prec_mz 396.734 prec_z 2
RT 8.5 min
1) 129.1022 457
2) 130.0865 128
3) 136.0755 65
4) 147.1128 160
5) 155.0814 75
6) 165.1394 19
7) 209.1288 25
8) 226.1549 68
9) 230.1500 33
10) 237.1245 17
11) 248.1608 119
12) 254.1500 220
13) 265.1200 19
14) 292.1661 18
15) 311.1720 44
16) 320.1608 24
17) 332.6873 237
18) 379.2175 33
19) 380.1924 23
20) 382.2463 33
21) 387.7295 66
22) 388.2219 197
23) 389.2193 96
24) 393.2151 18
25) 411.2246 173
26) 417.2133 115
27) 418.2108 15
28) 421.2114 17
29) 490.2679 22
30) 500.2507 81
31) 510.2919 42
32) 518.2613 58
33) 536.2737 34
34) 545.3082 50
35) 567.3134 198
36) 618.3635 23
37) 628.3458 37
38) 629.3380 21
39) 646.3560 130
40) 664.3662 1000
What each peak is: 147.1128 y1+ +K; 248.1608 y2+ +T; 411.2246 y3+ +Y; 510.2919 y4+ +V; 567.3134 y5+ +G; 664.3662 y6+ +P; 332.6873 y6++; 226.1549 b2+ +KP; 382.2463 b4+ +GV; 545.3082 b5+ +Y; 646.3560 b6+ +T; 129.1022 y1-H2O+; 130.0865 y1-NH3+; 230.1500 y2-H2O+; 393.2151 y3-H2O+; 209.1288 b2-NH3+; 628.3458 b6-H2O+; 618.3635 a6+; 387.7295 p-H2O++; 388.2219 p-NH3++; 155.0814 int PG; 237.1245 int YT-CO; 254.1500 int PGV; 265.1200 int YT; 320.1608 int GVY; 417.2133 int PGVY; 421.2114 int GVYT; 518.2613 int PGVYT; 136.0755 immonium Y
Leading candidate: KPGVYTK, probability 99%
Mods: none
Monoisotopic mass: 791.4541 Da
Intensity explained: 90%
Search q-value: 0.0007

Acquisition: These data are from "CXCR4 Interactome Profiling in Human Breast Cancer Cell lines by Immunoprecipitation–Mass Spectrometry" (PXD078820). Sample: Homo sapiens. Experimental condition: material: breast cancer cells. For digestion, trypsin was used. These are HCD spectra acquired on Q Exactive HF.